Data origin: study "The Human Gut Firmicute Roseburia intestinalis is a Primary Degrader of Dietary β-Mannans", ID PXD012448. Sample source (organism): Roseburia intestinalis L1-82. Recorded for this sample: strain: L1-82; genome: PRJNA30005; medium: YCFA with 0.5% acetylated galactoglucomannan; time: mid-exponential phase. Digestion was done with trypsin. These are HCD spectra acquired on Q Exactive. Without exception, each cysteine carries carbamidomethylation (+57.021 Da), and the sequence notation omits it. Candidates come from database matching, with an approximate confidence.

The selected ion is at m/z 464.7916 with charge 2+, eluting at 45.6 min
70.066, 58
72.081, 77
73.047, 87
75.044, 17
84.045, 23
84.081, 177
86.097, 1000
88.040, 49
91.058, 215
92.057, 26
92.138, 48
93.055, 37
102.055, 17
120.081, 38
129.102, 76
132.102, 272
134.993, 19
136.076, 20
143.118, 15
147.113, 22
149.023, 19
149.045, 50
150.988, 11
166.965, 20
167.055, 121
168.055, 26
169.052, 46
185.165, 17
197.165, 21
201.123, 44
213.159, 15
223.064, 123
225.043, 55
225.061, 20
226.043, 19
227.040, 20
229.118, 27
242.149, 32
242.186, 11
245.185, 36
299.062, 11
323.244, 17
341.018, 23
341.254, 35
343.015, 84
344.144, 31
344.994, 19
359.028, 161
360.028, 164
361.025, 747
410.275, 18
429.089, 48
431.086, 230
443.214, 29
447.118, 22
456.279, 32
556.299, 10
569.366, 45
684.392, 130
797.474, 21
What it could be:
* KLVDLDLL | 0.99
PTMs: none
Elemental formula: C43H77N9O13
Theoretical neutral mass: 927.5641 Da
Error: +4.9 ppm
Explained intensity: 40%
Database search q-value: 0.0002
Precursor neutral mass: 927.569 Da
Order taken from the database: K1-L2
Identified fragments: 132.102: y1 +L | 245.185: y2 +L | 242.186: b2 +KL | 341.254: b3 +V | 456.279: b4 +D | 569.366: b5 +L | 684.392: b6 +D | 797.474: b7 +L | 323.244: b3-H2O | 344.144: int(DLD) | 443.214: int(VDLD) | 72.081: V immonium | 84.081: K-NH3 immonium | 86.097: L/I immonium | 88.040: D immonium